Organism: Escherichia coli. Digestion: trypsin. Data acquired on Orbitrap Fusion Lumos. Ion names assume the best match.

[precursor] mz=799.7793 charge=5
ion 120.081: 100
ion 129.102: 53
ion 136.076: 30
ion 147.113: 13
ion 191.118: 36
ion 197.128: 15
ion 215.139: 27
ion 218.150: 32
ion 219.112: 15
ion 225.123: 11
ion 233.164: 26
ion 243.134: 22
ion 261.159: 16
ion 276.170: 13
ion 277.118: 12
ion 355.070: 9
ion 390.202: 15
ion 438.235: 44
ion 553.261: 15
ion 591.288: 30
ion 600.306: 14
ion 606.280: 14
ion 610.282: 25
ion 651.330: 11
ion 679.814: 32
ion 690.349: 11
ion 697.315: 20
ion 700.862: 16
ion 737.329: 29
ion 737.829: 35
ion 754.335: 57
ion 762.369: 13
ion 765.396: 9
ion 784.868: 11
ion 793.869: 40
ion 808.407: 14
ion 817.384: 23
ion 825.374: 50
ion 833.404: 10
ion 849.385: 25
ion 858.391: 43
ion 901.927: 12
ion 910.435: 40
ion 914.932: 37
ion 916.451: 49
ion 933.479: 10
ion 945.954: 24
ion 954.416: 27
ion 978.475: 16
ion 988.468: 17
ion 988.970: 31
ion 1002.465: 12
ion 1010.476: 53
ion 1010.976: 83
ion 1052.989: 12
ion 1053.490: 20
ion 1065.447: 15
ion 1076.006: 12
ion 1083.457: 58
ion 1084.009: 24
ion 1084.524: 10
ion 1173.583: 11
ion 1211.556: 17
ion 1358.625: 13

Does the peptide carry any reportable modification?
Yes, the peptide carries oxidation on M15.

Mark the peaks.
120.081 imm. F
129.102 y1-H2O
136.076 imm. Y
147.113 y1
191.118 a2
215.139 internal LE-CO
218.150 y2
219.112 b2
225.123 internal LE-H2O
233.164 internal FL-CO
243.134 internal LE
261.159 internal FL
276.170 internal FK
277.118 internal EF
390.202 internal EFL
438.235 y4
553.261 y5
591.288 b5
606.280 y12++
610.282 y6
651.330 b11++
679.814 y13++
697.315 y7
700.862 b12++
737.329 y14++
737.829 y14++ 13C
754.335 y8
784.868 y15-H2O++
793.869 y15++
808.407 b14++
817.384 b7
825.374 y9
849.385 y16-H2O++
858.391 y16++
901.927 b16-NH3++
910.435 b16++
914.932 y17++
916.451 b8
945.954 b17++
954.416 y10
988.468 y18++
988.970 y18++ 13C
1010.476 b18++
1010.976 b18++ 13C
1052.989 y19++
1053.490 y19++ 13C
1065.447 y11-H2O
1083.457 y11
1084.009 b19++
1173.583 b10
1211.556 y12
1358.625 y13

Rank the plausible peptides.
AFDTRPEVKEQVQSM(+15.99)GAEFLELDFKEEAGSGDGYAK, 99%

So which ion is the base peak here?
The ion observed at m/z 120.081 is imm. F. It represents the immonium ion of phenylalanine.

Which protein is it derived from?
NAD(P) transhydrogenase subunit alpha (pntA, P07001), residues 193 to 228.